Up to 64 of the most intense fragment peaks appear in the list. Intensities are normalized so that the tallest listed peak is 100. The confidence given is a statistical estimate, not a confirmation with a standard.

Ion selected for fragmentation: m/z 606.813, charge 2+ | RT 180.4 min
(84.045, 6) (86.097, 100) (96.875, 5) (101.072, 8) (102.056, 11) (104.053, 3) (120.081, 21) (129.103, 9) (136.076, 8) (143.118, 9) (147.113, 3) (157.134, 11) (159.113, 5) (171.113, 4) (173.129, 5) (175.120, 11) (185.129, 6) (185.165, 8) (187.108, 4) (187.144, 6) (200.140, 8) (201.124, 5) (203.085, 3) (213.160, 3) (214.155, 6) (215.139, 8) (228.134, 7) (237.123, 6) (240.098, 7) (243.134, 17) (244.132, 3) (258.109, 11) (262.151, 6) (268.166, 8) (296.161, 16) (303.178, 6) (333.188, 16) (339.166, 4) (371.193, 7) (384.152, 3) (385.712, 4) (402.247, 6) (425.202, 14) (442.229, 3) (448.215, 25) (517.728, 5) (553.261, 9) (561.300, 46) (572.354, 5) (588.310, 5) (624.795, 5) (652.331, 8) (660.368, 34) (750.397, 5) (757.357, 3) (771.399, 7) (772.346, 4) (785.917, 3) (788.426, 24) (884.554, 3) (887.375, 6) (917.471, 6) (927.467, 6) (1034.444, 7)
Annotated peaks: a1 84.05, imm L/I 86.10, imm Q 101.07, imm E 102.06, int(AL-28) 157.13, y1 175.12, int(AL) 185.13, int(VL-28) 185.17, int(QV-28) 200.14, int(VL) 213.16, int(LE-28) 215.14, int(QV) 228.13, int(EQ-18) 240.10, int(LE) 243.13, int(EQ) 258.11, y2 262.15, a3 268.17, b3 296.16, y3 333.19, int(LEQ) 371.19, y7-18(2+) 385.71, b4 425.20, int(ALEQ) 442.23, y4 448.22, b5 553.26, y5 561.30, b6 652.33, y6 660.37, y7-17 771.40, y7 788.43, y8 917.47
Candidates:
* (-17.03)-QALEQVLDASR, probability 99%
Modified residues: cyclisation to pyroglutamate on the N-terminus; Chemical formula: C51H85N15O19; Matched intensity: 72%; Bonds covered: 8 of 10; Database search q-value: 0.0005; Measured neutral mass: 1211.611 Da; Residues whose order the peaks leave open: Q1-L3

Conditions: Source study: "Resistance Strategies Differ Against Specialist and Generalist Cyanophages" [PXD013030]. Conditions of this sample: organism: Synechococcus; treatment: cyanophage infection. Digestion protease: trypsin. Setup: Q Exactive, HCD.